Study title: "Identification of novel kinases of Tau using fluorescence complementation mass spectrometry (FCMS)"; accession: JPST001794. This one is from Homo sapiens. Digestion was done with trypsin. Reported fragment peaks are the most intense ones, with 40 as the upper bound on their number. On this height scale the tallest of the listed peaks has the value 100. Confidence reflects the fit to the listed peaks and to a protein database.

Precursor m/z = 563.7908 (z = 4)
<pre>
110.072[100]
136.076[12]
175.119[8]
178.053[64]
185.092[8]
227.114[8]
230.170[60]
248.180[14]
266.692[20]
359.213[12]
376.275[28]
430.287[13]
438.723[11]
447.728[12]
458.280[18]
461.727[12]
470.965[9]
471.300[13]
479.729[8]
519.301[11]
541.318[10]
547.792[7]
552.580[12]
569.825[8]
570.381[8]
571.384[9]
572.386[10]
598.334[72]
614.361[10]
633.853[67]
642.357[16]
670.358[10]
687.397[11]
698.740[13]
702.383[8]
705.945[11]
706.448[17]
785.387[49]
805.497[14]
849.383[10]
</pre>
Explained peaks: 110.072 immonium H, 136.076 immonium Y, 230.170 whole tag, 266.692 y_2^2, 359.213 b_1, 376.275 y_1, 430.287 a_2, 458.280 b_2, 519.301 y_7^2, 541.318 b_3-CH4SO, 547.792 precursor-CH4SO^4, 569.825 y_8^2, 598.334 y_9^2, 633.853 y_10^2, 670.358 b_4-CH4SO, 687.397 y_4-NH3, 702.383 y_11^2, 785.387 b_5-CH4SO, 849.383 b_5
Candidates, best first:
1. (tmt)-EVM(ox)EDHAGTYGLGDRK(tmt) (confident)
Mods: a TMT 6/10/11-plex tag on the N-terminus, oxidation on M3 and a TMT 6/10/11-plex tag on K16; Precursor error: +1.4 ppm; Share of listed intensity explained: 64%; Cleavages seen: 9 of 15; Source protein: Microtubule-associated protein tau (MAPT, P10636); Location: 9-24; Precursor neutral mass: 2251.134 Da; Order not fixed by the main ion series: M3-D5, Y10-D14